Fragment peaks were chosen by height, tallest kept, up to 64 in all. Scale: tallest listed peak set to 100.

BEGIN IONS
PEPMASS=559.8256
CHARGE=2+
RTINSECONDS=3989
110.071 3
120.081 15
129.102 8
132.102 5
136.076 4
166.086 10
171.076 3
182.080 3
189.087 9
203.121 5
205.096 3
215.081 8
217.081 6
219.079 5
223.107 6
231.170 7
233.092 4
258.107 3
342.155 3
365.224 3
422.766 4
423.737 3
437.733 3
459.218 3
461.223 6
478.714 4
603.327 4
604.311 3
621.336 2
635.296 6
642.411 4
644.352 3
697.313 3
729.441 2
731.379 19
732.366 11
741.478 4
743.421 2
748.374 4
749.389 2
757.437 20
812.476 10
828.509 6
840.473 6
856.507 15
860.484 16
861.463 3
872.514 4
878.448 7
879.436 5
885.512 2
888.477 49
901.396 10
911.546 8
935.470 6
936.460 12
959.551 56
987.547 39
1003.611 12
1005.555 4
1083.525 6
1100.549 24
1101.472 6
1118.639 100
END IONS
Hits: {"DMKRLIMVL": "99%"}
Modifications: none | Molecular formula: C49H91N13O12S2 | Calculated mass: 1117.6352 Da | Bonds covered: 5 of 8 | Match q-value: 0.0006 | Protein match: Translocation protein SEC63 homolog (SEC63, Q9UGP8) | Position in protein: 242-250 | Protein's organism: Homo sapiens | Measured neutral mass: 1117.637 Da | Residues the ladder does not order: M2-L5
Fragment annotation: 132.102 -> y1 | 219.079 -> a2 | 231.170 -> y2 | 644.352 -> b5 | 729.441 -> a6 | 757.437 -> b6 | 860.484 -> a7 | 888.477 -> b7 | 959.551 -> a8 | 987.547 -> b8 | 1003.611 -> y8 | 1118.639 -> precursor

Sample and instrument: Sample species: Homo sapiens. Conditions of this sample: strain: C8166; material: T cell line cells; treatment: uninfected; extract: HLA class I-bound peptides (W6/32 immunoprecipitation). The peptides were not produced by a protease digestion step. Spectra from Orbitrap Fusion Lumos.